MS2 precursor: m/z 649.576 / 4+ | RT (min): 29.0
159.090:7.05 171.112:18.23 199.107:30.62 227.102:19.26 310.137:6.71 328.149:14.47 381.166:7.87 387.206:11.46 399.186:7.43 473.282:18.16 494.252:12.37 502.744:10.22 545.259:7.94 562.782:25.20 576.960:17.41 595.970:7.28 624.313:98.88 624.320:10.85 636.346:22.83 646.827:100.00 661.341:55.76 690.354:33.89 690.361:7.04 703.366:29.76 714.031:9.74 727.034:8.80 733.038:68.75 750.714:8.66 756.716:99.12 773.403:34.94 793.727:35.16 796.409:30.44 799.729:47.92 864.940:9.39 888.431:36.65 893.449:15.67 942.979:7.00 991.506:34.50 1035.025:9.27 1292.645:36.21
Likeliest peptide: TPEAGASPVGHWIPAHVDHYGLGAR
Estimated confidence: 0.99
Mods: none
Chemical formula: C117H171N35O33
Theoretical neutral mass: 2594.2779 Da
Order not shown by the fragments: P14-A15, G21-R25
Peak identities: 159.090 -> imm W | 171.112 -> a2 | 199.107 -> b2 | 227.102 -> internal-PE | 310.137 -> b3-H2O | 328.149 -> b3 | 381.166 -> internal-GHW | 387.206 -> y7 2+ | 399.186 -> b4 | 473.282 -> y5 | 494.252 -> y9 2+ | 502.744 -> b11 2+ | 562.782 -> y10 2+ | 576.960 -> y15 3+ | 595.970 -> y16 3+ | 624.313 -> y24 4+ | 636.346 -> y6 | 646.827 -> y12 2+ | 661.341 -> y18 3+ | 690.354 -> y19 3+ | 703.366 -> y13 2+ | 714.031 -> y20 3+ | 733.038 -> y21 3+ | 756.716 -> y22 3+ | 773.403 -> y7 | 796.409 -> y14 2+ | 799.729 -> y23 3+ | 864.940 -> y15 2+ | 888.431 -> y8 | 893.449 -> y16 2+ | 942.979 -> y17 2+ | 991.506 -> y18 2+ | 1035.025 -> y19 2+ | 1292.645 -> y12

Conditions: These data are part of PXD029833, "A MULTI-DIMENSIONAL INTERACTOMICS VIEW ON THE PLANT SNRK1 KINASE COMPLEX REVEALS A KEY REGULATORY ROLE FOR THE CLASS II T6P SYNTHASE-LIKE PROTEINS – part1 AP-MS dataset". Biological source: Arabidopsis thaliana. Enzyme: trypsin.